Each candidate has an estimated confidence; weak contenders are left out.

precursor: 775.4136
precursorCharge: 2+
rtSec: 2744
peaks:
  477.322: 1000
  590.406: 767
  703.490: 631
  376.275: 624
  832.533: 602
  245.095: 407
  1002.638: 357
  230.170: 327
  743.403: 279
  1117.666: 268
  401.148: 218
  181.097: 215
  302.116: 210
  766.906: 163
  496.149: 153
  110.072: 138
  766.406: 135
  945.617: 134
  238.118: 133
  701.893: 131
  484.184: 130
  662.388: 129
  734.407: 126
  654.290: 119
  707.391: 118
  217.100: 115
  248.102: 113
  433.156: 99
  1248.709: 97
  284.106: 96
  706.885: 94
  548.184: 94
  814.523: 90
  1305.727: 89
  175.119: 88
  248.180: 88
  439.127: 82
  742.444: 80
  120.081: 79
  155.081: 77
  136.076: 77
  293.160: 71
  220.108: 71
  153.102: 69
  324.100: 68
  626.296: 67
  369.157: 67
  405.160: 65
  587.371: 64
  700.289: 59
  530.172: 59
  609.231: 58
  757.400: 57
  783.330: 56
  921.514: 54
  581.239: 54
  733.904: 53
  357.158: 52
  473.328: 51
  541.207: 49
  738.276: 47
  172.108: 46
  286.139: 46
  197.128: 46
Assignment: M[Oxidation]PGMDGLELLTK[TMT6plex] (prob. 98%)
Elemental formula: C64[13C]4H117N14[15N]O21S2
Error: +2.1 ppm
Bonds covered: 11 of 11
Source protein: Sigma-54-dependent Fis family transcriptional regulator (DQK91_20225, A0A6P1ZF02)
Location: 54-65
Protein's organism: Oceanidesulfovibrio marinus
Order not fixed by the main ion series: none
Fragment annotation: 155.081 = internal PG, 181.097 = b2-CH4SO, 217.100 = a2, 230.170 = tag ion, 238.118 = b3-CH4SO, 245.095 = b2, 284.106 = b3-H2O, 286.139 = internal DGL, 302.116 = b3, 369.157 = b4-CH4SO, 376.275 = y1, 401.148 = internal PGMD, 405.160 = a4, 433.156 = b4, 477.322 = y2, 484.184 = b5-CH4SO, 530.172 = b5-H2O, 541.207 = b6-CH4SO, 548.184 = b5, 590.406 = y3, 654.290 = b7-CH4SO, 701.893 = y11 2+, 703.490 = y4, 766.406 = p-H2O 2+, 766.906 = p-H2O 2+ iso1, 783.330 = b8-CH4SO, 814.523 = y5-H2O, 832.533 = y5, 945.617 = y6, 1002.638 = y7, 1117.666 = y8, 1248.709 = y9, 1305.727 = y10

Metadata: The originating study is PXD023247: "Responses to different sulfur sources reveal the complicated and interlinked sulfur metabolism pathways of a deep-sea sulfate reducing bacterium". The sample was taken from Oceanidesulfovibrio marinus. Sample conditions: run type: fraction series; strain: CS1; material: cells. Enzymatic digestion was performed using trypsin. For these measurements the instrument was Q Exactive Plus and fragmentation was done by HCD.